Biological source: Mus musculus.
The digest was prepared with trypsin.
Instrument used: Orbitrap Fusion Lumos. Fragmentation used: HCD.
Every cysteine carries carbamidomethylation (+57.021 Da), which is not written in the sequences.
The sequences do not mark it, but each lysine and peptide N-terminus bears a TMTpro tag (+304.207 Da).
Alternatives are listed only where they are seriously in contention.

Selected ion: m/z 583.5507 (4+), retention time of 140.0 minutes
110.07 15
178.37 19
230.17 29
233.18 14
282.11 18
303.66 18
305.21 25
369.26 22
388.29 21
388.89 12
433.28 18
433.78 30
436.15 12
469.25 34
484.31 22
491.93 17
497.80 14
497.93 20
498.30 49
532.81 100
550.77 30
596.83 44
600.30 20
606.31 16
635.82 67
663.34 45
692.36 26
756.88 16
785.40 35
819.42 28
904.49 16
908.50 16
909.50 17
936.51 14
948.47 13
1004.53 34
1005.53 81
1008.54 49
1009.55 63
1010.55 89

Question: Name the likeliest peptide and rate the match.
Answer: FFDRDDVALEGVGHFFR
Confidence: near certain, 99%

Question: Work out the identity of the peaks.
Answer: imm(H) 110.07, y4++ 303.66, whole tag 305.21, y3+ 469.25, b6++ 550.77, b7++ 600.30, y4+ 606.31, b8++ 635.82, y5+ 663.34, b9++ 692.36, b10++ 756.88, b11++ 785.40, y7+ 819.42, y8+ 948.47

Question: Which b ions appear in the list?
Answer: b6, b7, b8, b9, b10 and b11.

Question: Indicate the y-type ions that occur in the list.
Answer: y3, y4, y5, y7 and y8.